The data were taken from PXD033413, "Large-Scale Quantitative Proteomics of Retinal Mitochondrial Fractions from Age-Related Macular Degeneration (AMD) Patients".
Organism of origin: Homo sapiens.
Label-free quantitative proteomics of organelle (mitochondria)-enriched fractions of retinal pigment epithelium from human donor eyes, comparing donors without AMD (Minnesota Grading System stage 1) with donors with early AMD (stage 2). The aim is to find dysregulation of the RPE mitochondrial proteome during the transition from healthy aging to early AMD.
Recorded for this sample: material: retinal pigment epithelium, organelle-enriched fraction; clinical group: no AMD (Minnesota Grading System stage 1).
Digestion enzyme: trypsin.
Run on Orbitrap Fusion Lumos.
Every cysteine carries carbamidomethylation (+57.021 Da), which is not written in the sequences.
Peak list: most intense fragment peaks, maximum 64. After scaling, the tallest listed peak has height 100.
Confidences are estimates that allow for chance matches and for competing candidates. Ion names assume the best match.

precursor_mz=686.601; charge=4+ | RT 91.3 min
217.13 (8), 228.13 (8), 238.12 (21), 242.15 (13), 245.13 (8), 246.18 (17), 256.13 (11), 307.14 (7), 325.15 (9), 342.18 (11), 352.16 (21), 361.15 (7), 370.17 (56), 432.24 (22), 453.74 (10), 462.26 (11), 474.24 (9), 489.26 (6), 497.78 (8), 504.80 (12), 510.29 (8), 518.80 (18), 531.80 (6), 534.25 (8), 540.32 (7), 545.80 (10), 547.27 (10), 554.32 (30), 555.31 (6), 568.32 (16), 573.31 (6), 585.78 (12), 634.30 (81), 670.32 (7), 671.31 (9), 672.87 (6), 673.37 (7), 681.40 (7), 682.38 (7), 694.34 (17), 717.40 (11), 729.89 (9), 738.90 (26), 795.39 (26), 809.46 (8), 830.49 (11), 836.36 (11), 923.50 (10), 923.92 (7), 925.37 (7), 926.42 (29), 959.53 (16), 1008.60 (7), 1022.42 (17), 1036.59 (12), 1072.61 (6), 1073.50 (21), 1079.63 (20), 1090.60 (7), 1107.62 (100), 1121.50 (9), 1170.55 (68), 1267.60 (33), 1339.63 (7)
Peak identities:
1107.62 → b10
634.30 → y11 2+
1170.55 → y10
370.17 → PGTN internal
1267.60 → y11
554.32 → b10 2+
926.42 → y8
795.39 → y7
738.90 → b14 2+
432.24 → y4
238.12 → PGT-H2O internal
1073.50 → y9
1079.63 → a10
518.80 → b9 2+
694.34 → y6
246.18 → y2
568.32 → b5
242.15 → LQ internal
1036.59 → b9
585.78 → y10 2+
256.13 → PGT internal
342.18 → PPF internal
462.26 → b8 2+
545.80 → b10-NH3 2+
923.50 → b8
453.74 → b8-NH3 2+
547.27 → y5
729.89 → b14-H2O 2+
510.29 → b9-NH3 2+
809.46 → b7
228.13 → NL internal
245.13 → PF internal
217.13 → PF-CO internal
673.37 → b13-NH3 2+
1090.60 → b10-NH3
681.40 → b6
1008.60 → a9
672.87 → b13-H2O 2+
Interpretation: RKPADLQNLAPGTNPPFMTFDGEVK (confident, 99%)
Mods: none
Elemental formula: C122H191N33O37S
Theoretical neutral mass: 2742.3799 Da
Intensity explained: 77%
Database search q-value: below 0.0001
Protein's organism: Homo sapiens